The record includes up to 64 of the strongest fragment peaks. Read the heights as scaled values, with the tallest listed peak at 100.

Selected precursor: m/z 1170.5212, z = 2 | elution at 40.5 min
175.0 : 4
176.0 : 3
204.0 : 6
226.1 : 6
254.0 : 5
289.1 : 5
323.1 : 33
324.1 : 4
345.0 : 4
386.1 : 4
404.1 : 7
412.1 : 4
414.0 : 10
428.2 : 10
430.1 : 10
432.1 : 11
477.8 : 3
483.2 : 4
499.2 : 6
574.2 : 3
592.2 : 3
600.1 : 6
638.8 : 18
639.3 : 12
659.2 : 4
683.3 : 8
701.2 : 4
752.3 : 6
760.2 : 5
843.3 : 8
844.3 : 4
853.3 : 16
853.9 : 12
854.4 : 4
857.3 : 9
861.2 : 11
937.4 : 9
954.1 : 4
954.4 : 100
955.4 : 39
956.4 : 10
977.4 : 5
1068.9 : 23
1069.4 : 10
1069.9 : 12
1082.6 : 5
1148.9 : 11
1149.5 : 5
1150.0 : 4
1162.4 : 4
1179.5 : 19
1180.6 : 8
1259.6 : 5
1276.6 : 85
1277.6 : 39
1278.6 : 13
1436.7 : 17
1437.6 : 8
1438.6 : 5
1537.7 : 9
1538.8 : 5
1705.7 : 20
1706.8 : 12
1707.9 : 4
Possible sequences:
1. (+43.01)-C(+57.02)PSSC(+57.02)PATC(+57.02)PPKPPTC(+57.02)APGVR: likely
Neutral mass: 2339.028 Da
Labelled peaks:
175.0 → y1
204.0 → b1
428.2 → y4
499.2 → y5
638.8 → y12++
659.2 → y6
853.3 → y16++
857.3 → y8
937.4 → y9-NH3
954.4 → y9
955.4 → y9 isotope
1068.9 → y20++
1082.6 → y10
1179.5 → y11
1180.6 → y11 isotope
1259.6 → y12-NH3
1276.6 → y12
1277.6 → y12 isotope
1436.7 → y13
1437.6 → y13 isotope
1537.7 → y14
1538.8 → y14 isotope
1705.7 → y16
1706.8 → y16 isotope

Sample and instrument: Protein cleavage by trypsin. Fragmentation | HCD. Fragments were measured at unit resolution, so match them within 0.5 m/z.